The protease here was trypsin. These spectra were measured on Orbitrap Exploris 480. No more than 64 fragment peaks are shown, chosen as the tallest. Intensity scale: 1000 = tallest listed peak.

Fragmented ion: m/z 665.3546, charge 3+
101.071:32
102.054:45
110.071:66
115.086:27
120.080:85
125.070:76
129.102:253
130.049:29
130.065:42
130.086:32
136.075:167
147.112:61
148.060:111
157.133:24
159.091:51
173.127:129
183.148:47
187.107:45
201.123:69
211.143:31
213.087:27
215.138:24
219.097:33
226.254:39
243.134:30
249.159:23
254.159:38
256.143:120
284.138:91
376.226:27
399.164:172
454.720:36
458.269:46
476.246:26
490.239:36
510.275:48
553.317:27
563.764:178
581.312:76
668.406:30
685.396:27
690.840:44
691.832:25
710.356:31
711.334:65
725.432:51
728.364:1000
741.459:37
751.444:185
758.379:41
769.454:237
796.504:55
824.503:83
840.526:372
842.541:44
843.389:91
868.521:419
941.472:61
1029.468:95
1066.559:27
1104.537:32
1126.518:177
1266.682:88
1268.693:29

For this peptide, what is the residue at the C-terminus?
E, that is, glutamate.

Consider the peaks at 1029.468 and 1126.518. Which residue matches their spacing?
The two peaks differ by 97.050; this matches proline (P), residue mass 97.053.

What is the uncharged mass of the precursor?
First m/z − 1.00728, then × 3: 1993.042 Da.

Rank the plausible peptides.
1. SLTRPLTVPWDPRQQAE: very high, 99%

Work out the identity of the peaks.
101.071 immonium Q; 102.054 immonium E; 130.049 y(1)-H2O; 148.060 y(1); 159.091 immonium W; 173.127 a(2); 183.148 internal PL-CO; 201.123 b(2); 211.143 internal PL; 213.087 internal DP; 215.138 internal LT; 219.097 y(2); 254.159 internal RP; 256.143 internal PW-CO; 284.138 internal PW; 376.226 b(7)-H2O++; 399.164 internal PWD; 458.269 b(4); 510.275 internal PRQQ; 563.764 y(9)++; 581.312 internal PRQQA; 668.406 b(6); 710.356 y(6)-H2O; 711.334 y(6)-NH3; 728.364 y(6); 741.459 a(7); 751.444 b(7)-H2O; 769.454 b(7); 840.526 a(8); 843.389 y(7); 868.521 b(8); 1029.468 y(8); 1126.518 y(9); 1266.682 b(11)

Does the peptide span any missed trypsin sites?
The number of missed sites is 1: after R13.